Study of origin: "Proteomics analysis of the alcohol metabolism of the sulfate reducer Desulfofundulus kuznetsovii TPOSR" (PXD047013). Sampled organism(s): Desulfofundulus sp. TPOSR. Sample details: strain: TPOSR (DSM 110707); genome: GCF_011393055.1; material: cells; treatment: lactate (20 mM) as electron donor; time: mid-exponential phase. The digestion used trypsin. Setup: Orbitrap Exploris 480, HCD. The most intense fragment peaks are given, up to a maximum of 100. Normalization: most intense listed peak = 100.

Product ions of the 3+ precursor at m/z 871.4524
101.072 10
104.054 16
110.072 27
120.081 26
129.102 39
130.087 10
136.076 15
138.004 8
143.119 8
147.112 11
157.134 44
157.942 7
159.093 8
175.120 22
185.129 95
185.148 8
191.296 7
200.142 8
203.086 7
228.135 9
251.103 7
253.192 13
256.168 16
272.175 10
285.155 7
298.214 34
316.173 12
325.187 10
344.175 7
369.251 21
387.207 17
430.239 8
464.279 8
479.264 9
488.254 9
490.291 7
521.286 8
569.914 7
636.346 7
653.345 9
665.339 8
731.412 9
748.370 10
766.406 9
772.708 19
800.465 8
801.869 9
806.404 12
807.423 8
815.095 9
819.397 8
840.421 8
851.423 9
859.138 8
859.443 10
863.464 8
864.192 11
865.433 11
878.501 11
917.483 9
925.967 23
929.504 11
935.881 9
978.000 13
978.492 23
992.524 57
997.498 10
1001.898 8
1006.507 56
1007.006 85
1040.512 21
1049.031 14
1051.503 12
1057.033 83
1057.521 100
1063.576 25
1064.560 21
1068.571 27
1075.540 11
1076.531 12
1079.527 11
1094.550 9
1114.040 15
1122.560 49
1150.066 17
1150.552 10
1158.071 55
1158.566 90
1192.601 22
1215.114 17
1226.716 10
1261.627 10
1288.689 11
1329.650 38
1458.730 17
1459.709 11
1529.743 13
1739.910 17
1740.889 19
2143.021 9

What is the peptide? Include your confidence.
IAIAMTGSQPLAEHEAPELYAMIR
Certainty: 0.99

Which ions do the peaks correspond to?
{"101.072": "Q immonium", "104.054": "M immonium", "110.072": "H immonium", "136.076": "Y immonium", "157.134": "a2", "175.120": "y1", "185.129": "b2", "203.086": "internal AM", "256.168": "internal AIA", "298.214": "b3", "316.173": "internal IAM", "369.251": "b4", "387.207": "internal AIAM", "488.254": "y8-NH3++", "490.291": "y4", "653.345": "y5", "665.339": "y11++", "859.443": "b17++", "865.433": "precursor-H2O+++", "925.967": "y16-NH3++", "978.000": "y17++", "992.524": "y8", "997.498": "y18-H2O++", "1006.507": "y18++", "1007.006": "y18++ M+1", "1057.033": "y19++", "1063.576": "y9", "1114.040": "y20-NH3++", "1122.560": "y20++", "1158.071": "y21++", "1158.566": "y21++ M+1", "1192.601": "y10", "1329.650": "y11", "1458.730": "y12", "1529.743": "y13", "1739.910": "y15"}

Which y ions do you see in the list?
y1, y4, y5, y8, y9, y10, y11, y12, y13, y15, y17, y18, y19, y20 and y21.

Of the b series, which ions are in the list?
b2, b3, b4 and b17.

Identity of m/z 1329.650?
Peak m/z 1329.650 -> y11: the last 11 residues (HEAPELYAMIR), charge 1+.